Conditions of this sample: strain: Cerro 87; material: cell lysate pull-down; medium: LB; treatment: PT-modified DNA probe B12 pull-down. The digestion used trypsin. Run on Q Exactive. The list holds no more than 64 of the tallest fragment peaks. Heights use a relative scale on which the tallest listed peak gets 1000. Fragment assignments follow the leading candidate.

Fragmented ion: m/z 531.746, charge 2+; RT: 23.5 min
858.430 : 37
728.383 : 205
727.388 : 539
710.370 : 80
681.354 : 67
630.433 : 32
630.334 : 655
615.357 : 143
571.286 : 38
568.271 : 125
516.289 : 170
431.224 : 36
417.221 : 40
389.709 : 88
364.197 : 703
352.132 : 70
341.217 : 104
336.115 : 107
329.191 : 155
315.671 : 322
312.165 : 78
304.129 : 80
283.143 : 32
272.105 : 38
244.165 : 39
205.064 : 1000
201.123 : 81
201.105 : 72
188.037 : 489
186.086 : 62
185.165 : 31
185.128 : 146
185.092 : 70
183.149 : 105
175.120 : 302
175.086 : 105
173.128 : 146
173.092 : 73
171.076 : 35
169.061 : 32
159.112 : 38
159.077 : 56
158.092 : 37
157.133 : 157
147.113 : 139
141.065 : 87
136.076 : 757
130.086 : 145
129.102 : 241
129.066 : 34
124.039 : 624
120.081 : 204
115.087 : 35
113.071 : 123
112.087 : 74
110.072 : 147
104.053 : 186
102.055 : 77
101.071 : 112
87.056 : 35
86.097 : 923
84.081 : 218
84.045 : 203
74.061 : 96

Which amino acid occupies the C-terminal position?
It is arginine (R).

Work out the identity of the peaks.
175.120: y1 +R; 329.191: y3 +PG; 630.334: y6 +PGF; 315.671: y6 2+; 727.388: y7 +P; 364.197: y7 2+; 858.430: y8 +M; 205.064: b2 +GM[Oxidation]; 158.092: y1-NH3; 312.165: y3-NH3; 141.065: b2-CH4SO; 272.105: b3-CH4SO; 104.053: M immonium; 112.087: R-NH3 immonium; 120.081: F immonium

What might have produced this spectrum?
GM[Oxidation]MPPGFPGR - very high, 99%

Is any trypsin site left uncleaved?
No, none.

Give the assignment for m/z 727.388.
What appears at m/z 727.388 is y7, namely the last 7 residues (PPGFPGR), charge 1+.